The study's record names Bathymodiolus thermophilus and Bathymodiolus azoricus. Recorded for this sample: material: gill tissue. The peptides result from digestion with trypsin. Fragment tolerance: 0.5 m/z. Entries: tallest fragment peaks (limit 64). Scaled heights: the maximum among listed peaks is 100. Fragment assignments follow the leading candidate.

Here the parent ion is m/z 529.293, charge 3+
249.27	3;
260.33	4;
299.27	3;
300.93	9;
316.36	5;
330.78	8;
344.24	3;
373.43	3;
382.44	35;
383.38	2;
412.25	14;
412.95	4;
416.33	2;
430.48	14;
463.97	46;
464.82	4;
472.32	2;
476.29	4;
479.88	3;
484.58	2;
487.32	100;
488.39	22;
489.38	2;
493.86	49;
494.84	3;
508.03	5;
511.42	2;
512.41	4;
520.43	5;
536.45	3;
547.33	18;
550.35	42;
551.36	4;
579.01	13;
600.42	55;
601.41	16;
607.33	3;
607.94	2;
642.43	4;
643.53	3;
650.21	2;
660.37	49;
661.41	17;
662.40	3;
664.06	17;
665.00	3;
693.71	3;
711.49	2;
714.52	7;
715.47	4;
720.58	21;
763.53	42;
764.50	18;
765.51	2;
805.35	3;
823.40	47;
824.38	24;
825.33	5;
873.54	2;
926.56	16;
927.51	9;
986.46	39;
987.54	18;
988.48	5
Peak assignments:
m/z 260.33: y2
m/z 300.93: y6^2
m/z 330.78: b6^2
m/z 382.44: y7^2
m/z 412.25: b7^2 or y4-H2O
m/z 430.48: y4
m/z 463.97: y8^2
m/z 476.29: b4
m/z 487.32: y5
m/z 488.39: y5 M+1
m/z 493.86: b8^2
m/z 520.43: y9^2
m/z 547.33: b5
m/z 550.35: b9^2
m/z 579.01: b10^2
m/z 600.42: y6
m/z 601.41: y6 M+1
m/z 607.33: b11^2
m/z 642.43: b6-H2O
m/z 660.37: b6
m/z 661.41: b6 M+1
m/z 664.06: b12^2
m/z 720.58: b13^2
m/z 763.53: y7
m/z 764.50: y7 M+1
m/z 823.40: b7
m/z 824.38: b7 M+1
m/z 926.56: y8
m/z 927.51: y8 M+1
m/z 986.46: b8
m/z 987.54: b8 M+1
Peptide: LSQM[+15.9949]ALYYIGGIIK
Confidence in the match: 0.99
Modified residues: oxidation on M4
Formula: C74H120N16O20S
Theoretical neutral mass: 1584.8586 Da
Intensity explained: 88%
Bond coverage: 10 of 13
Neutral mass: 1584.857 Da
Order not fixed by the main ion series: L1-M4